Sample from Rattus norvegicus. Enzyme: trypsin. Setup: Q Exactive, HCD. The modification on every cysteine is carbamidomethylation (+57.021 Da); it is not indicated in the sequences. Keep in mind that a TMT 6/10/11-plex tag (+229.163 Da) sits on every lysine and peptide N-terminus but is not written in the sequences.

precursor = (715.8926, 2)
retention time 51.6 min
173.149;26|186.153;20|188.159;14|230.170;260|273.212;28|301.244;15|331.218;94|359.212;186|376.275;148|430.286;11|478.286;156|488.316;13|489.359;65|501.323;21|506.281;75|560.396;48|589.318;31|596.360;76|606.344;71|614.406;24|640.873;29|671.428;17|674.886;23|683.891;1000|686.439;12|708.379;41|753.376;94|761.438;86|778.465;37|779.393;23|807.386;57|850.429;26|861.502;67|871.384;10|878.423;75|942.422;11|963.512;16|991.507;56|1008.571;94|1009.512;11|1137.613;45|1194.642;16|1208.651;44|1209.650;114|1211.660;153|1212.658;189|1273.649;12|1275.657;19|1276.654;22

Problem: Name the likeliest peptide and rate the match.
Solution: EFM(+15.99)W(+31.99)ALK, highly likely

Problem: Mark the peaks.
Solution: cleaved tag at 230.170, a1 at 331.218, b1 at 359.212, y1 at 376.275, a2 at 478.286, y2 at 489.359, b2 at 506.281, y3 at 560.396, b3-CH4SO at 589.318, precursor-CH4SO^2 at 683.891, y4-NH3 at 761.438, y4 at 778.465, b4-CH4SO at 807.386, y5-CH4SO at 861.502, b4 at 871.384, b5-CH4SO at 878.423, b5 at 942.422, b6-CH4SO at 991.507, y6-CH4SO at 1008.571